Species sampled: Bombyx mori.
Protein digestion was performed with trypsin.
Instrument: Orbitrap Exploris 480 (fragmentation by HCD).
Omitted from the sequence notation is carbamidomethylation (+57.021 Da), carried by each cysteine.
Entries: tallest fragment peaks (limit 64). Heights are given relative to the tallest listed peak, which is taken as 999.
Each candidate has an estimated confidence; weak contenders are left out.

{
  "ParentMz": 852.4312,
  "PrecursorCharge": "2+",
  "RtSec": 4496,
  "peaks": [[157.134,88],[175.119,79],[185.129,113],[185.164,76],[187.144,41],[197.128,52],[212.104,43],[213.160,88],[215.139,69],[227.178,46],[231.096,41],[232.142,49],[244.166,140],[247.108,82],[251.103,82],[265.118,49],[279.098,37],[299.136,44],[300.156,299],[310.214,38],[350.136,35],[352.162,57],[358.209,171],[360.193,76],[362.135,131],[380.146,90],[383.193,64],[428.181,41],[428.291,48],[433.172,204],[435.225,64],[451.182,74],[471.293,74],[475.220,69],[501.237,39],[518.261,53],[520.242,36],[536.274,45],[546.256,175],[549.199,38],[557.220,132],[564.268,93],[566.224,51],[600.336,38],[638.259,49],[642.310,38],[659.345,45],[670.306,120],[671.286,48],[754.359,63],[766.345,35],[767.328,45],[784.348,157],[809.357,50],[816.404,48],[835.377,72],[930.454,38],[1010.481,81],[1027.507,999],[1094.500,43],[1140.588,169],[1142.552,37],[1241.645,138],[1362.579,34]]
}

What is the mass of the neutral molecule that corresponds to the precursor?
The neutral mass is 1702.848 Da, from (m/z − 1.00728) × 2.

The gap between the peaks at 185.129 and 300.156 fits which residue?
The gap amounts to 115.027; the matching residue is aspartate (D) at residue mass 115.027.

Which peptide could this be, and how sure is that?
IADYTLPNSEEINPK
How sure: firm, 99%
Other candidates: none

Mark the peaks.
a2	157.13
b2	185.13
int(TL-CO)	187.14
int(TL-H2O)	197.13
int(PN)	212.10
int(TL)	215.14
y2	244.17
int(YT-H2O)	247.11
int(DY-CO)	251.10
int(YT)	265.12
int(DY)	279.10
int(PNS)	299.14
b3	300.16
int(ADY)	350.14
y3	358.21
int(DYT-H2O)	362.14
int(DYT)	380.15
int(PNSE)	428.18
int(ADYT)	451.18
y4	471.29
a5	536.27
b5-H2O	546.26
int(PNSEE)	557.22
b5	564.27
y5	600.34
b6-H2O	659.35
int(PNSEEI)	670.31
y7	816.40
y8	930.45
y9-NH3	1010.48
y9	1027.51
y10	1140.59
y11	1241.65

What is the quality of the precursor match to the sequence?
Calc. m/z 852.4280, error +3.8 ppm.

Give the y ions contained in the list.
y2, y3, y4, y5, y7, y8, y9, y10 and y11.